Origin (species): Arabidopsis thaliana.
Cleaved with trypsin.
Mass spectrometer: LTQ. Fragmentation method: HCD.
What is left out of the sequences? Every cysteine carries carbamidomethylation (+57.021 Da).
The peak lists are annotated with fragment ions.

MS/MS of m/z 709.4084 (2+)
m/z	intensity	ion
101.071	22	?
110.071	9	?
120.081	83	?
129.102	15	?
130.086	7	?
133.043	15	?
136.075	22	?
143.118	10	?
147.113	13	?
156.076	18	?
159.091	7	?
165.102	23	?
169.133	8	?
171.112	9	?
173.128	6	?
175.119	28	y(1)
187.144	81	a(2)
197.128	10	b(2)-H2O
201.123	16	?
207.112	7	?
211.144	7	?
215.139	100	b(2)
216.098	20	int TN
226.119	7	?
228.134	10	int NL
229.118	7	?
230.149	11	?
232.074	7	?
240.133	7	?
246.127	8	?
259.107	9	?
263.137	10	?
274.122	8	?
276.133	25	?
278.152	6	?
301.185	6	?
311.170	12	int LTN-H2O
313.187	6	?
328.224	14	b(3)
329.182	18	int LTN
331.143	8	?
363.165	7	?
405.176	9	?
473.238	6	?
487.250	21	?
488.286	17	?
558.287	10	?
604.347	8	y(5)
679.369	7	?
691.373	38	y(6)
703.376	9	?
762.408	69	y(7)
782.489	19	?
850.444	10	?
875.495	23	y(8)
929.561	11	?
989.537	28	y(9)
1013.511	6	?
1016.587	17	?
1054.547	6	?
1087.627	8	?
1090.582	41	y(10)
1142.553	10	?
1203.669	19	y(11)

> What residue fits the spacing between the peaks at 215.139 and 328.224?
Between the peaks lies a gap of 113.085, matching leucine or isoleucine (L/I), for which the residue mass is 113.084.

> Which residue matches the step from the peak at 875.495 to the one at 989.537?
gap=114.042; residue=asparagine (N); residue mass=114.043

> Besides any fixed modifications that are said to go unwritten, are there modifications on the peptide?
None to report.

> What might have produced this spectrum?
TLLTNLASNTTIR
Chance of being right: 0.90
Other contenders: none
Probably mixed in: FQEYFSGAPLMK (2+, m/z 709.34): y(1) 147.113, b(2) 276.133, y(2) 278.152, b(3) 405.176, y(7) 703.376, y(8) 850.444, y(9) 1013.511, y(10) 1142.553